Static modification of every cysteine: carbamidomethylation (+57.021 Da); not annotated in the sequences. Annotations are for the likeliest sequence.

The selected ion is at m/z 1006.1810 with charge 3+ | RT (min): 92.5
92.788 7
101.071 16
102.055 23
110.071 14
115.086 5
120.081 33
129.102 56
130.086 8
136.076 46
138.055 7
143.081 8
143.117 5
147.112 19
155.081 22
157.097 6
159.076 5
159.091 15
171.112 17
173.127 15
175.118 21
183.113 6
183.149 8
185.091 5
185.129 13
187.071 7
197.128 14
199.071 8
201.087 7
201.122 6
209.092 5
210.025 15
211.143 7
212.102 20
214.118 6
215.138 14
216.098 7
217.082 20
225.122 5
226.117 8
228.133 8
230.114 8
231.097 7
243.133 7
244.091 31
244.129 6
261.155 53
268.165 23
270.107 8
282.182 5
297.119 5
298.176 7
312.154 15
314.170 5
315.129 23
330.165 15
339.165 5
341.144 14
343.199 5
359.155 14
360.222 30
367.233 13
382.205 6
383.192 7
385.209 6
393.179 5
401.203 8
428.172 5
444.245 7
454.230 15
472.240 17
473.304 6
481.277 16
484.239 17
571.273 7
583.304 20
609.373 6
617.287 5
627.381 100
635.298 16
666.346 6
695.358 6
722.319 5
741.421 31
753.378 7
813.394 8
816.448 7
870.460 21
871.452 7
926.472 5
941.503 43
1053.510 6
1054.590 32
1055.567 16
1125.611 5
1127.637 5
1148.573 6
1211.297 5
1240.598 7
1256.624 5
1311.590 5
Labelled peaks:
- 147.11: y1
- 261.16: y2
- 360.22: y3
- 473.30: y4
- 627.38: y6
- 741.42: y7
- 870.46: y8
- 941.50: y9
- 1054.59: y10
- 1125.61: y11
- 143.08: b2
- 230.11: b3
- 359.16: b4
- 472.24: b5
- 635.30: b6
- 129.10: y1-H2O
- 130.09: y1-NH3
- 244.13: y2-NH3
- 343.20: y3-NH3
- 212.10: b3-H2O
- 341.14: b4-H2O
- 454.23: b5-H2O
- 617.29: b6-H2O
- 115.09: a2
- 444.25: a5
- 268.17: int. PGL
- 297.12: int. NEA-H2O
- 298.18: int. SPL
- 312.15: int. SEL-H2O
- 314.17: int. EAL
- 315.13: int. NEA
- 330.17: int. SEL
- 367.23: int. PGLV
- 382.21: int. NPGL
- 385.21: int. SPLS
- 401.20: int. ASEL
- 481.28: int. PGLVN
- 484.24: int. PLSGE
- 583.30: int. PLSGEV
- 102.06: immonium E
- 136.08: immonium Y
Rank 1: AASELYSPLSGEVTEINEALAENPGLVNK via the M+1 peak
Assignment confidence: 0.90
Mods: none
Elemental formula: C131H211N33O48
Theoretical neutral mass: 3014.5084 Da
Explained intensity: 59%
Protein: Glycine cleavage system H protein, mitochondrial (GCSH, P23434)
Residues: 108-136

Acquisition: The analysed material came from Homo sapiens. The enzyme used for digestion was trypsin. For these spectra the fragmentation method was HCD.